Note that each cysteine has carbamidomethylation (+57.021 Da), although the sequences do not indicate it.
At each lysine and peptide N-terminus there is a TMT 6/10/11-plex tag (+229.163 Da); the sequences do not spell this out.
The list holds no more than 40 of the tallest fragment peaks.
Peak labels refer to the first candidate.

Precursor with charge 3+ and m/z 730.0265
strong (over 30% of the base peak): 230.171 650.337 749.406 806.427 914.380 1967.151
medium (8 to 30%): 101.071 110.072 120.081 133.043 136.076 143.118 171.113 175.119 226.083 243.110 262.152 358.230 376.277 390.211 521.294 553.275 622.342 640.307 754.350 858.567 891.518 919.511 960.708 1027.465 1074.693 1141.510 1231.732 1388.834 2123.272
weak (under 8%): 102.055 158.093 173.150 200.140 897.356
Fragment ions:
mz,ion
101.071,Q immonium
102.055,E immonium
133.043,C(cam) immonium
136.076,Y immonium
143.118,internal-GL-CO
158.093,y1-NH3
171.113,internal-GL
175.119,y1
230.171,intact tag
243.110,internal-QN
262.152,y2
358.230,b1
390.211,y3
521.294,b2
553.275,y4
622.342,a3
640.307,y5
650.337,b3
749.406,b4
754.350,y6
806.427,b5
891.518,a6
897.356,y7-NH3
914.380,y7
919.511,b6
1027.465,y8
1141.510,y9
Ranked matches:
1. QYEVGLQNLCNSYQSR (prob. 0.99)
Elemental formula: C90[13C]4H147N26[15N]O31S
Precursor mass error: -0.2 ppm
Matched intensity: 76%
Bonds covered: 15 of 15
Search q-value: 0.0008
From protein: ATPase MORC2 (MORC2, Q9Y6X9)
Measured neutral mass: 2187.058 Da

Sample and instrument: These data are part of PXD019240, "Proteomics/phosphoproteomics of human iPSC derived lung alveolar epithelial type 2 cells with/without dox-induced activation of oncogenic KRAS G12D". The sample analysed here came from Homo sapiens. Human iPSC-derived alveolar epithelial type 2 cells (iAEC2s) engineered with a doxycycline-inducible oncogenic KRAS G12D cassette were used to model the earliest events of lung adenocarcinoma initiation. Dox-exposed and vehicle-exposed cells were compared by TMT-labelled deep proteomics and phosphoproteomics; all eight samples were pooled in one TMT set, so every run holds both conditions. The sample: strain: iPSC line with NKX2-1 GFP and SFTPC tdTomato reporters; material: iPSC-derived alveolar epithelial type 2 cells; genotype: doxycycline-inducible KRAS G12D in AAVS1; extract: whole proteome; tmt mix: doxycycline vs vehicle. Peptides were generated by digestion with trypsin. Spectrometer: Q Exactive HF-X. Peaks come from MaxQuant's processed lists, in which most multiply charged fragments are given as 1+.